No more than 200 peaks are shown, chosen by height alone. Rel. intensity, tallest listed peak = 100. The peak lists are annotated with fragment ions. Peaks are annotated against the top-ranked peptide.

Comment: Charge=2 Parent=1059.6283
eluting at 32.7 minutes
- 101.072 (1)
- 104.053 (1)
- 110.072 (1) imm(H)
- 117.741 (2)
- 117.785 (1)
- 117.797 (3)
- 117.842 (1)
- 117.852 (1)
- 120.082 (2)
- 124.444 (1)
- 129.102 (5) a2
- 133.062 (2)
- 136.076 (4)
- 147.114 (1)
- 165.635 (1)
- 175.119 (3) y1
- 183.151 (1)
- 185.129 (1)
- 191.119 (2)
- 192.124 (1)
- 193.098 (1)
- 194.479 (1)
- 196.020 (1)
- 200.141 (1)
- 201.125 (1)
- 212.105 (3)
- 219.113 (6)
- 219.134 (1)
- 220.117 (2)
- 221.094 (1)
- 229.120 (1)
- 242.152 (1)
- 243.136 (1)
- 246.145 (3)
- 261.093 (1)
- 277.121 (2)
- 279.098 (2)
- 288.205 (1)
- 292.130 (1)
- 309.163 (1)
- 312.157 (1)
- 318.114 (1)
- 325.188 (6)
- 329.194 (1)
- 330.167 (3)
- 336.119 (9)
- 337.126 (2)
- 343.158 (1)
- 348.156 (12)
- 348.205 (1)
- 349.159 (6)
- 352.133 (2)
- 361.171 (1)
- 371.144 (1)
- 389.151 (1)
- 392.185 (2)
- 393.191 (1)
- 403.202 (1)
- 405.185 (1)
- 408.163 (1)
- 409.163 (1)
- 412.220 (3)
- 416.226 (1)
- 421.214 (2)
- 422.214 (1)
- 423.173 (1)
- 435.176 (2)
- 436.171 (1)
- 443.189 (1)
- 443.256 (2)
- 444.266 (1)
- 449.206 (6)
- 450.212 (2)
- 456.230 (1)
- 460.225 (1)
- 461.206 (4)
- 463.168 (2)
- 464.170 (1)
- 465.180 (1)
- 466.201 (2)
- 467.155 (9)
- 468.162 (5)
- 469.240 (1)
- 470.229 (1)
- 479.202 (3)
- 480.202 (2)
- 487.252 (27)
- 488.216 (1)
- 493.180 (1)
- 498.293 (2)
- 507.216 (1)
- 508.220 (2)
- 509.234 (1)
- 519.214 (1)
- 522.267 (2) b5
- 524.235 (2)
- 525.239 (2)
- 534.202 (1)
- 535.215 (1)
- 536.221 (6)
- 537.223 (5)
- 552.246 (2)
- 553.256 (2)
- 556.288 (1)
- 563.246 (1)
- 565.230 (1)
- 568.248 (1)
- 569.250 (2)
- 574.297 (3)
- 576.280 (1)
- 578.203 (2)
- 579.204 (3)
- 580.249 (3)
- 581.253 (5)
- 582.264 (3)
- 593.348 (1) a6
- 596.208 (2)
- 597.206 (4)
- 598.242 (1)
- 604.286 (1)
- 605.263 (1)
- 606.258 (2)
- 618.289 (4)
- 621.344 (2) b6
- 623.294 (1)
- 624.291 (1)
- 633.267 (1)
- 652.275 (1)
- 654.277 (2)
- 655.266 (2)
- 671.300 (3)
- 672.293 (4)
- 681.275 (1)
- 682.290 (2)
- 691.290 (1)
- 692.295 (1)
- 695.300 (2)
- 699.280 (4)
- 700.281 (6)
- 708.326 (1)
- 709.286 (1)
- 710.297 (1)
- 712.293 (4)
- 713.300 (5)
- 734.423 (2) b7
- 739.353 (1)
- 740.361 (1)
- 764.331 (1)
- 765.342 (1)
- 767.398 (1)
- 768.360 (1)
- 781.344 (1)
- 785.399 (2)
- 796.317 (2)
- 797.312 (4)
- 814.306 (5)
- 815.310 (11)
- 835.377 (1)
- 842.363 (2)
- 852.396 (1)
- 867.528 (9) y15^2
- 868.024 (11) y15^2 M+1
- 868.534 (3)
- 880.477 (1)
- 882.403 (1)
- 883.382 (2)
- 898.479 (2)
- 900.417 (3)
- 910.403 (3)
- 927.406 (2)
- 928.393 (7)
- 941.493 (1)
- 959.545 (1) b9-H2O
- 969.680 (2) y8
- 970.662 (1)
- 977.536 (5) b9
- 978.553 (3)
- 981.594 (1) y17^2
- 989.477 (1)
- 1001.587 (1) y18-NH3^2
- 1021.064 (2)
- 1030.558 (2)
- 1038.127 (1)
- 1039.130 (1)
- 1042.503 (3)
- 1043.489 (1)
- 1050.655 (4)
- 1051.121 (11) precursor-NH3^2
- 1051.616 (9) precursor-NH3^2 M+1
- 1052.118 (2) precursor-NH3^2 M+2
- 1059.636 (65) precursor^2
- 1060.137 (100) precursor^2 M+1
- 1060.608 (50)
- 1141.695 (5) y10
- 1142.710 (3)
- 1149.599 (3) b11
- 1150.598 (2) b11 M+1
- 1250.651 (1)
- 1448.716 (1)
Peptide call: VGLDHVLKDGDILTIVVRR (0.90)
Modifications: none
Chemical formula: C94H164N28O27
Precursor error: +4.7 ppm
Cleavages seen: 8 of 18
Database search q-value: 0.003
Protein match: GTP1/OBG family:ATP/GTP-binding site motif A (P-loop):TGS domain:Small GTP-binding protein domain (MMP1443, Q6LXA9)
Taxon: Methanococcus maripaludis
Neutral mass: 2117.242 Da
Order not fixed by the main ion series: V1-G2, L3-D4, K8-D9, G10-D11, I12-R18

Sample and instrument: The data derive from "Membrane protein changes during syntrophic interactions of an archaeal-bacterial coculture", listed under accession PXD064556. Species in the dataset: Nitratidesulfovibrio vulgaris str. Hildenborough and Methanococcus maripaludis S2. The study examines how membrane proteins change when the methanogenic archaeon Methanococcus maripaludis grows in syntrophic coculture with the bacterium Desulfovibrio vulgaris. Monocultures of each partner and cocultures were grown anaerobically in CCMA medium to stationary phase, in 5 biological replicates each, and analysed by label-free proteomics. Sample details: treatment: monoculture; material: whole cells; medium: CCMA medium, anaerobic, 37 °C; time: stationary phase. The enzyme used for digestion was trypsin. Precursors were fragmented using HCD; instrument: Orbitrap Exploris 480.